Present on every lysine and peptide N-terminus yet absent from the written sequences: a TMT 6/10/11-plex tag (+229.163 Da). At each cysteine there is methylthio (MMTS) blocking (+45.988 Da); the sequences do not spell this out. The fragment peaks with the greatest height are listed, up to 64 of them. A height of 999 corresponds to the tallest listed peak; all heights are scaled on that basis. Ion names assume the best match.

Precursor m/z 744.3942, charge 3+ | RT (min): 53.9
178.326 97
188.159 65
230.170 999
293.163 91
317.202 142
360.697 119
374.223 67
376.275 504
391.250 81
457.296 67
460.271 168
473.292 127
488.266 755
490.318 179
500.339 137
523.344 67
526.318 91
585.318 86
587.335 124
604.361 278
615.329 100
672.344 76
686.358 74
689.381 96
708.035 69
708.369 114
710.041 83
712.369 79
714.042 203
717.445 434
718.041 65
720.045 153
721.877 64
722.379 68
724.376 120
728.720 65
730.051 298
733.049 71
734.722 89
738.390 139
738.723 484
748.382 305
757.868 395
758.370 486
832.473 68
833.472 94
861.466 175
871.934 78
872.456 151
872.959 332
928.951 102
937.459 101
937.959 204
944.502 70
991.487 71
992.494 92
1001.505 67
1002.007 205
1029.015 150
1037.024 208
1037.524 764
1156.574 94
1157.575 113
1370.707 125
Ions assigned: [(230.170, "whole tag"), (488.266, "b3"), (376.275, "y1"), (738.723, "precursor-NH3(3+)"), (717.445, "y4"), (748.382, "b5"), (604.361, "y3"), (490.318, "y2"), (861.466, "b6"), (460.271, "a3"), (872.456, "y13(2+)"), (317.202, "b1"), (738.390, "precursor-H2O(3+)"), (473.292, "y2-NH3"), (1370.707, "y10"), (587.335, "y3-NH3"), (1157.575, "y8+i"), (1156.574, "y8"), (833.472, "a6"), (585.318, "b4"), (944.502, "b7-H2O"), (374.223, "b2")]
Rank 1: SGNPYITLSSQDINNK + a sodium ion in place of a proton (+21.982 Da) (site open) (confidence 0.90)

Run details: The biological source of the sample is Mus musculus. Conditions of this sample: strain: C57BL/6J; material: quadriceps muscle; extract: TiO2 phosphopeptide enrichment (acetyl-lysine flow-through); sex: female; mixed groups: young, aged, aged + Corylin, pooled reference. The enzyme used for digestion was trypsin. Spectrometer: Orbitrap Fusion Lumos.